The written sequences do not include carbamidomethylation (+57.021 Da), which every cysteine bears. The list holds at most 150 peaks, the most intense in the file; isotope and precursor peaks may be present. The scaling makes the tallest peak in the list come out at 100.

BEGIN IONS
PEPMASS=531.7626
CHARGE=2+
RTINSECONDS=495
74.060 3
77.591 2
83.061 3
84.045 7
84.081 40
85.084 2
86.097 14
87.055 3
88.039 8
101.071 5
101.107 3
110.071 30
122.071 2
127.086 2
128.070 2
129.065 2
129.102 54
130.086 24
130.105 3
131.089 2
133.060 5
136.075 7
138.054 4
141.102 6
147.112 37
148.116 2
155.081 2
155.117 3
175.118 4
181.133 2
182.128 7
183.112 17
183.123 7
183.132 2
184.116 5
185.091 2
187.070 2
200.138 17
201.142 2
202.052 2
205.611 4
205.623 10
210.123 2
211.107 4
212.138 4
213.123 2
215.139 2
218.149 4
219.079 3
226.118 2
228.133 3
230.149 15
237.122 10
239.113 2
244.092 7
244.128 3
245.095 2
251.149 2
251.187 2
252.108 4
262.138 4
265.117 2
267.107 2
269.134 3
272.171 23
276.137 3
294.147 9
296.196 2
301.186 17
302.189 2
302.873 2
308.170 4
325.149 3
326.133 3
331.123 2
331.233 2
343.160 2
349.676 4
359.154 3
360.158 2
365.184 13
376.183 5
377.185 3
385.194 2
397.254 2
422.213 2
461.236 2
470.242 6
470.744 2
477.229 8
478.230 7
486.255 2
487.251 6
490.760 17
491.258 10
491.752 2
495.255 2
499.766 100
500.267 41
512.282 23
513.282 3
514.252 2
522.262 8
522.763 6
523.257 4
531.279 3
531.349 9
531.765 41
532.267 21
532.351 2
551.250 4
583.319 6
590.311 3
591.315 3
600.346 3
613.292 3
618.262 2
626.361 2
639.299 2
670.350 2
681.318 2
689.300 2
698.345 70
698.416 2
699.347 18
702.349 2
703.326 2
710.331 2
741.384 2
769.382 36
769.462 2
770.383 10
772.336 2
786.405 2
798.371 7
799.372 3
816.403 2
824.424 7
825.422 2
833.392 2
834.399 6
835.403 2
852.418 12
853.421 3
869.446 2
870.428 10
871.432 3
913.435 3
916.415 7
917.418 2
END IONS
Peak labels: 74.060 (imm. T), 84.081 (imm. K-NH3), 85.084 (imm. K-NH3 isotope), 86.097 (imm. L/I), 88.039 (imm. D), 101.107 (imm. K), 129.102 (y1-H2O), 130.086 (y1-NH3), 130.105 (y1-H2O isotope), 131.089 (y1-NH3 isotope), 147.112 (y1), 148.116 (y1 isotope), 183.123 (b1), 230.149 (y2-CH4SO), 276.137 (y2-H2O), 294.147 (y2), 301.186 (y3-CH4SO), 302.189 (y3-CH4SO isotope), 349.676 (b6++), 365.184 (y3), 385.194 (b7++), 397.254 (b3), 487.251 (y5-CH4SO), 495.255 (b4-NH3), 499.766 (prec-CH4SO++), 500.267 (prec-CH4SO++ isotope), 512.282 (b4), 513.282 (b4 isotope), 531.765 (prec++), 532.267 (prec++ isotope), 551.250 (y5), 583.319 (b5), 670.350 (a6), 681.318 (b6-NH3), 698.345 (b6), 699.347 (b6 isotope), 703.326 (y7-CH4SO), 741.384 (a7), 769.382 (b7), 770.383 (b7 isotope), 816.403 (y8-CH4SO), 852.418 (b8-CH4SO), 853.421 (b8-CH4SO isotope), 916.415 (b8), 917.418 (b8 isotope)
Matches:
1. [Delta:H(2)C(2)]-RLTDADAM[Oxidation]K, 70%
Observed mass: 1061.511 Da

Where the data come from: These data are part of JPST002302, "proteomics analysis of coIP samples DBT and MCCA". Species sampled: Mus musculus. The sample: genotype: wild type; treatment: anti-MCCA antibody pull-down. Digestion enzyme: trypsin. The fragmentation method was HCD, and the measurements were made on Q Exactive.